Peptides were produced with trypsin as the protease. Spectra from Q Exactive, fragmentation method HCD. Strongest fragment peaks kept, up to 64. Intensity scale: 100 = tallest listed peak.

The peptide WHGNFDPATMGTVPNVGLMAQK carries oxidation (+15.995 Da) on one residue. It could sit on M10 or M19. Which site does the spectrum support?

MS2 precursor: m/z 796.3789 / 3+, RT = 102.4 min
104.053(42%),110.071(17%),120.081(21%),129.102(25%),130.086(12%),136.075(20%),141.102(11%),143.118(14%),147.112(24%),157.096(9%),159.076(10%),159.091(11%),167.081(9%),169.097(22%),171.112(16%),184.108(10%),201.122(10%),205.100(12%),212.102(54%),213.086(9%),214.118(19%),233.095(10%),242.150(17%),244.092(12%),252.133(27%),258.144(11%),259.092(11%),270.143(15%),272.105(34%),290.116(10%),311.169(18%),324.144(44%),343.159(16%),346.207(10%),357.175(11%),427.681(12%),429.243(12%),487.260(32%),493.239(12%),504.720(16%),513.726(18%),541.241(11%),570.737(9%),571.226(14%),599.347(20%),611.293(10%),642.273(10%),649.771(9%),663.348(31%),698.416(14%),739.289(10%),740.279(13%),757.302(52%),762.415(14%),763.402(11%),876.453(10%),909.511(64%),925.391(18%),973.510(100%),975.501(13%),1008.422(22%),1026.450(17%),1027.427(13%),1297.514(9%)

y9++ at 487.260, y6 at 663.348 and y9 at 973.510 can be matched with the modification on M19, but not with it on M10. The location is M19: WHGNFDPATMGTVPNVGLM[Oxidation]AQK.

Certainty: 99%
Peak identities:
| m/z | ion |
|---|---|
| 147.112 | y1 +K |
| 346.207 | y3 +AQ |
| 493.239 | y4 +M[Oxidation] |
| 663.348 | y6 +GL |
| 762.415 | y7 +V |
| 876.453 | y8 +N |
| 973.510 | y9 +P |
| 487.260 | y9++ |
| 324.144 | b2 +WH |
| 642.273 | b5 +GNF |
| 757.302 | b6 +D |
| 427.681 | b7++ +P |
| 925.391 | b8 +A |
| 513.726 | b9++ +T |
| 129.102 | y1-H2O |
| 130.086 | y1-NH3 |
| 258.144 | y2-NH3 |
| 429.243 | y4-CH4SO |
| 599.347 | y6-CH4SO |
| 698.416 | y7-CH4SO |
| 909.511 | y9-CH4SO |
| 739.289 | b6-H2O |
| 740.279 | b6-NH3 |
| 1008.422 | b9-H2O |
| 504.720 | b9-H2O++ |
| 141.102 | int PA-CO |
| 143.118 | int GL-CO |
| 157.096 | int VG |
| 159.076 | int GT |
| 169.097 | int PA |
| 171.112 | int GL |
| 184.108 | int PN-CO |
| 201.122 | int TV |
| 205.100 | int TM-CO |
| 212.102 | int PN |
| 213.086 | int DP |
| 214.118 | int NV |
| 233.095 | int TM |
| 252.133 | int PAT-H2O |
| 270.143 | int PAT |
| 272.105 | int TMG-H2O |
| 290.116 | int TMG |
| 311.169 | int VPN |
| 104.053 | imm M |
| 110.071 | imm H |
| 120.081 | imm F |
| 159.091 | imm W |